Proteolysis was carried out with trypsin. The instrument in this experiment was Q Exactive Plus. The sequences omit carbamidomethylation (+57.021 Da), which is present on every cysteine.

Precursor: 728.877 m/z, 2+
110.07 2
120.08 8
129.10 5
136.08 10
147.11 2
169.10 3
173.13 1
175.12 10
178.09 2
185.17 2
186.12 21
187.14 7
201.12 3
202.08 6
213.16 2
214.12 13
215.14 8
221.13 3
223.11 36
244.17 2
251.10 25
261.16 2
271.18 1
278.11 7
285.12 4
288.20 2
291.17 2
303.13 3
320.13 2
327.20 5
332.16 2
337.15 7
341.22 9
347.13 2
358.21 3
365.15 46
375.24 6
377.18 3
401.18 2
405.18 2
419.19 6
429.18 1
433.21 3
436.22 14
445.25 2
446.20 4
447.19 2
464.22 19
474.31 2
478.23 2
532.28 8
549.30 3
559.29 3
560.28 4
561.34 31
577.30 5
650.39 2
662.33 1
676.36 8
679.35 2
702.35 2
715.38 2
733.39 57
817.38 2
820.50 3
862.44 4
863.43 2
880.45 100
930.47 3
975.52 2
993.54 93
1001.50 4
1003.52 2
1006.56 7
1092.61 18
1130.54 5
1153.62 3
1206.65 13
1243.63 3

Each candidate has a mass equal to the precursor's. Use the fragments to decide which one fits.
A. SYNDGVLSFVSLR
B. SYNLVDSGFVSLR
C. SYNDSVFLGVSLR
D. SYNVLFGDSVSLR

The answer is D. Compare the matched b and y ions: 8 for A, 11 for B, 8 for C and 15 for D.

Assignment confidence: high
Identified fragments: y8 at 880.45; y9 at 993.54; y7 at 733.39; b3 at 365.15; a2 at 223.11; y5 at 561.34; b2 at 251.10; int NV-CO at 186.12; b4 at 464.22; y10 at 1092.61; a4 at 436.22; int NV at 214.12; y11 at 1206.65; y1 at 175.12; immonium Y at 136.08; immonium F at 120.08; y6 at 676.36; int YN at 278.11; a3 at 337.15; y3 at 375.24; b5 at 577.30; int NVL at 327.20; y8-H2O at 862.44; b5-NH3 at 560.28; b4-H2O at 446.20; int YNV at 377.18; a5 at 549.30; int SL at 201.12; b5-H2O at 559.29; int LFGD at 433.21; y3-NH3 at 358.21; y2 at 288.20; y4 at 474.31; b4-NH3 at 447.19; int LF at 261.16; b3-H2O at 347.13; int VL-CO at 185.17; y8-NH3 at 863.43; y7-H2O at 715.38; int VL at 213.16; y9-H2O at 975.52; int FGD at 320.13; y2-NH3 at 271.18; int SL-CO at 173.13